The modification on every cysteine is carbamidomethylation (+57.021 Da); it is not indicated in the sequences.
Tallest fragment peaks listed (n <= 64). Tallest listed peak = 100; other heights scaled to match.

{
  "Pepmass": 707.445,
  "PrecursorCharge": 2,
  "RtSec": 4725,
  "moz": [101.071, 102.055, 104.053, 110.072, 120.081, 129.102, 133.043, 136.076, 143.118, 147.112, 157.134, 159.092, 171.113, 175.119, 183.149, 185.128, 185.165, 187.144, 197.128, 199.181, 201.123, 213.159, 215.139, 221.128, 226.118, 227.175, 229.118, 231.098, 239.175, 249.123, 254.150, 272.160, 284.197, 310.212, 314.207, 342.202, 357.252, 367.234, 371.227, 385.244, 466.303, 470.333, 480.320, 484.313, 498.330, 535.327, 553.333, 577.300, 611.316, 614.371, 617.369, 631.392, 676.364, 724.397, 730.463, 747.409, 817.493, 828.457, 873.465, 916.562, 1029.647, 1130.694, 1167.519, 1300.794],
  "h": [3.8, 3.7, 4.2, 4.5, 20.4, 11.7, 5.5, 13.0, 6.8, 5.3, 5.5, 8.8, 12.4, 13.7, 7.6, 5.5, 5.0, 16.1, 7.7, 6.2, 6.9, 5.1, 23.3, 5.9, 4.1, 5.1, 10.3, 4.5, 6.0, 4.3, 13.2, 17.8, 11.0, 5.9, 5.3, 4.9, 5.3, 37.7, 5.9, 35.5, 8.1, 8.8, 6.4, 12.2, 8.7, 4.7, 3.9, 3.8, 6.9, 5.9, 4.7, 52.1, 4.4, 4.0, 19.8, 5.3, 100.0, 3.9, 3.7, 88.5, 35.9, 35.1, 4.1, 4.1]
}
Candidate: IGITLVSVPFIVR
Estimated probability: 99%
Competing matches: none close
Chemical formula: C68H116N16O16; Share of listed intensity explained: 73%; Taxon: Psylliodes chrysocephalus
Annotated peaks:
F immonium: 120.081
a2: 143.118
b2: 171.113
y1: 175.119
internal LV-CO: 185.165
internal IT-CO: 187.144
internal VP: 197.128
internal LV: 213.159
internal IT: 215.139
internal GIT-H2O: 254.150
internal GIT: 272.160
b3: 284.197
internal TLV: 314.207
a4: 357.252
b4-H2O: 367.234
b4: 385.244
a5: 470.333
b5-H2O: 480.320
b5: 498.330
y5-NH3: 614.371
y5: 631.392
y6: 730.463
y7: 817.493
y8: 916.562
y9: 1029.647
y10: 1130.694
y12: 1300.794

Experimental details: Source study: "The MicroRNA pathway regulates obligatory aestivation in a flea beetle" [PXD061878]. The specimen is from Psylliodes chrysocephalus. Experimental condition: material: whole body, adult females (pool of 4). Proteins were digested with trypsin. The spectra come from Q Exactive, and fragmentation was by HCD.